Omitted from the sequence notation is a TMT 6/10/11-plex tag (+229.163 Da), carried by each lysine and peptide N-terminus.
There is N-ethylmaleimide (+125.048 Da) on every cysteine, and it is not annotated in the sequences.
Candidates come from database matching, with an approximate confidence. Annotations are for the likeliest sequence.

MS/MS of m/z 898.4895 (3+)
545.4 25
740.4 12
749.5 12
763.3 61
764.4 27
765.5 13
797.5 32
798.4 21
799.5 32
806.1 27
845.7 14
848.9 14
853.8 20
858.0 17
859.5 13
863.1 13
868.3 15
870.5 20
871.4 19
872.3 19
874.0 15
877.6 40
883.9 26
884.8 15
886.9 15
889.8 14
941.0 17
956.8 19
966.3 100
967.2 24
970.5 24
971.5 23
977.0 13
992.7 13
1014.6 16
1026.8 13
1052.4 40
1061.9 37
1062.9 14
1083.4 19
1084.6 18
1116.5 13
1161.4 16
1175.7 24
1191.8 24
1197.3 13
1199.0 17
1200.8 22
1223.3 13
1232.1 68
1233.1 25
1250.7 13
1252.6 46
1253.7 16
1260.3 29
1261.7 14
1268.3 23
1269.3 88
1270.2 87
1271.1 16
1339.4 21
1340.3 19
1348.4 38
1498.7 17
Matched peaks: 763.3 = y7, 749.5 = y11++, 806.1 = y12++ +L, 1061.9 = y16++, 970.5 = b6, 1083.4 = b7 +I, 966.3 = b12++, 1014.6 = b13++ +P, 1116.5 = b15++ +FG, 1232.1 = b17++ +TE, 1260.3 = b18++ +G, 764.4 = y7 isotope
Candidate: DNIACVILTFKEPFGTEGR
Confidence: 99%
Chemical formula: C116[13C]8H195N27[15N]2O35S
Monoisotopic mass: 2692.4300 Da
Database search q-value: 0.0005
Neutral mass: 2692.447 Da
Stretches of unproven order: D1-I3, A4-V6, T9-E12, F14-G15, T16-E17

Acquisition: This one is from Mus musculus. The study developed a mass spectrometric method to detect selenium incorporated into proteins in place of sulfur, focusing on thermogenic adipose tissue in mice. It examined facultative selenocysteine incorporation at cysteine sites such as UCP1 C253 and the effect of dietary selenium supplementation. For digestion, trypsin was used. Instrument: LTQ Orbitrap Velos, CID. Fragments were measured at unit resolution, so match them within 0.5 m/z.